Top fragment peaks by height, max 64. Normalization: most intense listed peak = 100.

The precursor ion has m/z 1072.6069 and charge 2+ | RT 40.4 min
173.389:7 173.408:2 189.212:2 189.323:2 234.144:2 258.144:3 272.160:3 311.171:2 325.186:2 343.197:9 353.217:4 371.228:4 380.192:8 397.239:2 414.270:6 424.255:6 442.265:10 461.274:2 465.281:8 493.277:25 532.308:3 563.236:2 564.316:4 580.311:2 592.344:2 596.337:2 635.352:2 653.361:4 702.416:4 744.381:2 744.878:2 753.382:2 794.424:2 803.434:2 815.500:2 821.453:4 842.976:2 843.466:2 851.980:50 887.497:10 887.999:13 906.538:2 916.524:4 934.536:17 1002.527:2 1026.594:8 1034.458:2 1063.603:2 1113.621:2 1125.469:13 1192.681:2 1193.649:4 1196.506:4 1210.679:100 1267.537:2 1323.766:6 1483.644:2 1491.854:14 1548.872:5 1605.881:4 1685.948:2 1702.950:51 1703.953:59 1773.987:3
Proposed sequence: VASLAPGGPAIPSPNLGLANLSK - 99%
PTMs: none
Error: -0.4 ppm
Share of listed intensity explained: 87%
Backbone bonds with an ion: 15 of 22
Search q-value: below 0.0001
Protein: Menaquinol-cytochrome c reductase cytochrome c subunit (qcrC, A0A0D8FWD7)
Protein positions: 150-172
Protein's organism: Ferrimicrobium acidiphilum
Peptide ends: one end was not made by the enzyme
Identified fragments: 234.144 -> y2, 258.144 -> b3, 272.160 -> internal-ASL, 325.186 -> internal-PNL, 343.197 -> internal-ASLA, 353.217 -> b4-H2O, 371.228 -> b4, 380.192 -> internal-PGGPA, 414.270 -> a5, 424.255 -> b5-H2O, 442.265 -> b5, 461.274 -> y4, 493.277 -> internal-PGGPAI, 532.308 -> y5, 596.337 -> b7, 635.352 -> b8-H2O, 653.361 -> b8, 702.416 -> y7, 803.434 -> b10-H2O, 815.500 -> y8, 821.453 -> b10, 842.976 -> y18-H2O++, 843.466 -> y18-NH3++, 851.980 -> y18++, 887.497 -> y19++, 887.999 -> y19++ 13C, 906.538 -> a11, 916.524 -> b11-H2O, 934.536 -> b11, 1026.594 -> y10, 1063.603 -> p-H2O++, 1113.621 -> y11, 1193.649 -> y12-NH3, 1210.679 -> y12, 1323.766 -> y13, 1491.854 -> y15, 1548.872 -> y16, 1605.881 -> y17, 1702.950 -> y18, 1703.953 -> y18 13C, 1773.987 -> y19

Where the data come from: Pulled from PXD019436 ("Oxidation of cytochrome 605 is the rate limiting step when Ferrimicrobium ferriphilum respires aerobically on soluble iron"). Sample species: Ferrimicrobium acidiphilum DSM 19497. The protein sample was treated with trypsin for digestion. Tandem mass spectra were obtained on Orbitrap Fusion by means of HCD fragmentation.